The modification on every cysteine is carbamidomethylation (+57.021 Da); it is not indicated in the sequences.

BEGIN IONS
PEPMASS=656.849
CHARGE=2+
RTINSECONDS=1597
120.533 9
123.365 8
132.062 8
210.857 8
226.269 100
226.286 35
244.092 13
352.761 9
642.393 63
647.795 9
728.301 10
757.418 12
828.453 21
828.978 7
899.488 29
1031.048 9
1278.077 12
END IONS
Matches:
1. VANEAADPELRK: 90%
Modifications: none; Calculated monoisotopic mass: 1311.6783 Da; Cleavages seen: 4 of 11; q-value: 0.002; Taxon: Chlamydomonas reinhardtii; Observed mass: 1311.683 Da; Stretches of unproven order: V1-E4, P8-K12
Fragment assignments: 642.393 y5, 899.488 y8, 828.453 y7, 757.418 y6

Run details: The study covers Synechocystis sp. PCC 6803 and Chlamydomonas reinhardtii. Experimental condition: extract: co-immunoprecipitation eluate, in-gel trypsin digest. Digested with trypsin. Fragmentation technique: HCD.